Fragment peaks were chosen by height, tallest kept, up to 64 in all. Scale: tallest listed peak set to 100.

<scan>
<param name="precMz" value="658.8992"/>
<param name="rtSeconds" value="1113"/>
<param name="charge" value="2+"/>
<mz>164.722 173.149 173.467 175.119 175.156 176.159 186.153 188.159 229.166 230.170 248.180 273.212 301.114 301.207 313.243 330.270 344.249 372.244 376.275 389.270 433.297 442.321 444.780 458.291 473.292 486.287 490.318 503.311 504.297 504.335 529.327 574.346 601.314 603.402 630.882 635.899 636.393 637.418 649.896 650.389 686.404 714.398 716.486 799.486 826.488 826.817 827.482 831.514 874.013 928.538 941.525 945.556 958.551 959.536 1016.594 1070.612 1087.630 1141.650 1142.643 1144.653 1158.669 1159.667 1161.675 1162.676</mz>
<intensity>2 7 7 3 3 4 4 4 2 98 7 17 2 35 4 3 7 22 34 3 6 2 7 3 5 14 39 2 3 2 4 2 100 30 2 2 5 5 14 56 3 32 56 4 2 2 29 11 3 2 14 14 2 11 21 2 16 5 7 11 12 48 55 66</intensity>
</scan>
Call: (tmt)-AANDLLNK(tmt)
Certainty: confident
Lower-ranked matches: n/a
Modifications: a TMT 6/10/11-plex tag on the N-terminus and a TMT 6/10/11-plex tag on K8
Elemental formula: C52[13C]8H103N13[15N]2O17
Theoretical neutral mass: 1315.7865 Da
Explained intensity: 66%
From protein: Mitochondrial outer membrane protein porin (CTHT_0063120, G0SEB1)
Protein positions: 12-19
Neutral mass: 1315.784 Da
Residues the ladder does not order: none
Annotation: 230.170 (intact tag); 273.212 (a1); 301.114 (int(AND)); 301.207 (b1); 344.249 (a2); 372.244 (b2); 376.275 (y1); 458.291 (a3); 473.292 (y2-NH3); 486.287 (b3); 490.318 (y2); 601.314 (b4); 603.402 (y3); 649.896 (precursor-H2O 2+); 650.389 (precursor-NH3 2+); 686.404 (a5); 714.398 (b5); 716.486 (y4); 799.486 (a6); 827.482 (b6); 831.514 (y5); 941.525 (b7); 945.556 (y6); 1016.594 (y7)

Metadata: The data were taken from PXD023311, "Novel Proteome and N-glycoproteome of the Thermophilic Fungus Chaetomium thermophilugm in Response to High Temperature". The material is from Thermochaetoides thermophila. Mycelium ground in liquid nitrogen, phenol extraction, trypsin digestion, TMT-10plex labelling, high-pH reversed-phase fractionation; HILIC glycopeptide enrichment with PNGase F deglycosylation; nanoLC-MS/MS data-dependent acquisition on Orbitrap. enzyme=trypsin. Acquisition details: instrument Q Exactive Plus, fragmentation HCD.